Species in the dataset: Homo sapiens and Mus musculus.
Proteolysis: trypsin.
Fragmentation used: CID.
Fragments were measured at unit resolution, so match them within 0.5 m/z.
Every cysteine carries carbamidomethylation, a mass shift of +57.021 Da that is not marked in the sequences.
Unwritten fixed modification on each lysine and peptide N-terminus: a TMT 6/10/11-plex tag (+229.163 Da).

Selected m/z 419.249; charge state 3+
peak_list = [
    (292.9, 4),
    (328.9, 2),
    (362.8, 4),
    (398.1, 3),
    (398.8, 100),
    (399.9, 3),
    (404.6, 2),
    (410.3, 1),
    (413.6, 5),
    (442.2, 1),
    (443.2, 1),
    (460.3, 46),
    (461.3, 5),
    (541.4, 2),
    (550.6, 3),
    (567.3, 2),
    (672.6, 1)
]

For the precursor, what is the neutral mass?
Neutral mass = 3 × (m/z − 1.00728) = 1254.725 Da.

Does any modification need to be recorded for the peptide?
No modification to report.

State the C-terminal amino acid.
Arginine (R)

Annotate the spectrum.
398.8 b5^2+, 460.3 y4, 461.3 y4 13C, 541.4 b8^2+, 567.3 b3-NH3

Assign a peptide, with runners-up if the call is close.
VVRPDPSTR
Estimated confidence: confident

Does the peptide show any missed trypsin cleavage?
Zero.

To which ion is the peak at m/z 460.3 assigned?
Identity of m/z 460.3: y4 - the last 4 residues (PSTR), charge 1+.